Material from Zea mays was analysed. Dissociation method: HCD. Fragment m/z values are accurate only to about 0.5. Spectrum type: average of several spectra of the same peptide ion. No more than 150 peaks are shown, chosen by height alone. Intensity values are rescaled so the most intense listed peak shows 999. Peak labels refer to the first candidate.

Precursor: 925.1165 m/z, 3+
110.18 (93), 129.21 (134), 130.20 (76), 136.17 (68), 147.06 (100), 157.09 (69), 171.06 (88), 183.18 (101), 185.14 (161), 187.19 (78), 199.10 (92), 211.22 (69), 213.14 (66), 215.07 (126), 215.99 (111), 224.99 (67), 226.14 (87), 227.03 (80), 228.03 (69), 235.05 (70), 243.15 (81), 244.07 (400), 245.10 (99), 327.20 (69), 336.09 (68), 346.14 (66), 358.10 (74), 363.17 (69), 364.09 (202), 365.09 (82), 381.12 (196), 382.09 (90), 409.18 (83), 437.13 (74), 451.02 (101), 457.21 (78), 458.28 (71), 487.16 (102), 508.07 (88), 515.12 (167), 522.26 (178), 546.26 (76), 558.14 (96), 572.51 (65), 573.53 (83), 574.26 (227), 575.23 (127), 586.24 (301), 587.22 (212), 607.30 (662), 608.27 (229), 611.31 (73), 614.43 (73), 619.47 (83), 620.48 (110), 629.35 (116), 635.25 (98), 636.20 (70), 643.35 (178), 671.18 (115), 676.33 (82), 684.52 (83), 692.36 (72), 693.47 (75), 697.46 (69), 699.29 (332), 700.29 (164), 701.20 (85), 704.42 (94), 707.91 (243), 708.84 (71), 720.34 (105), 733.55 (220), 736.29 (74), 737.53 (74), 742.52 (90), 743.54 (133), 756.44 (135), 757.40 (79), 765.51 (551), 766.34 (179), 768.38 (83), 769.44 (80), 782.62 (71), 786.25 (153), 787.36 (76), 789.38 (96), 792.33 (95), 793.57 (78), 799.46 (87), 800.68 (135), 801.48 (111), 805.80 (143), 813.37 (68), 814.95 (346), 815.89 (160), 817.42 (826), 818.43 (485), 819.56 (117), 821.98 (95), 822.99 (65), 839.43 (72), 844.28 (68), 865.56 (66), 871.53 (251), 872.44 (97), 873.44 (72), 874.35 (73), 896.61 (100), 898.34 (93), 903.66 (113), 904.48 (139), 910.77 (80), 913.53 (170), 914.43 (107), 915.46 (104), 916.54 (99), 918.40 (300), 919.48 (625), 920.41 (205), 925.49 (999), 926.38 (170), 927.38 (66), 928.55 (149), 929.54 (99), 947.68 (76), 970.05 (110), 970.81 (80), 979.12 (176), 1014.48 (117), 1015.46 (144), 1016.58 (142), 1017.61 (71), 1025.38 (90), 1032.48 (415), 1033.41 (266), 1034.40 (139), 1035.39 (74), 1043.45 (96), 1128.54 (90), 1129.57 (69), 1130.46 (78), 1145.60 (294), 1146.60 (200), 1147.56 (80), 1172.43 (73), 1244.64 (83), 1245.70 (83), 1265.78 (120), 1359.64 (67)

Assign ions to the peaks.
ion	m/z
y1	147.06
y2	244.07
y3	381.12
y5	607.30
y6	720.34
y7	817.42
y8	918.40
y9	1032.48
y10	1145.60
y11	1244.64
y12	1359.64
b4	515.12
b5	586.24
b6	699.29
b7	786.25
b9	1043.45
b10	1172.43
b12^2	707.91
b13^2	765.51
b14^2	814.95
b15^2	871.53
b16^2	928.55
b17^2	979.12
b22^2	1265.78
y2-H2O	226.14
y3-H2O	363.17
y9-H2O	1014.48
y10-NH3	1128.54
b9-H2O	1025.38
a2	235.05
y7-H2O or y21^3	799.46
y9-NH3 or a9	1015.46
y5 isotope	608.27
b6 isotope	700.29
b7 isotope	787.36
y7 isotope	818.43
y9 isotope	1033.41
y10-NH3 isotope	1129.57
y10 isotope	1146.60

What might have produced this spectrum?
DM(ox)DHAISKEELEDVLNTPLPEHPK
Estimated confidence: high
Other candidates: none

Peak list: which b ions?
b4, b5, b6, b7, b9, b10, b12, b13, b14, b15, b16, b17 and b22.

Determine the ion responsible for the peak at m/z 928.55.
The m/z 928.55 peak is b16^2, meaning the first 16 residues (DMDHAISKEELEDVLN), charge 2+.

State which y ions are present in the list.
y1, y2, y3, y5, y6, y7, y8, y9, y10, y11 and y12.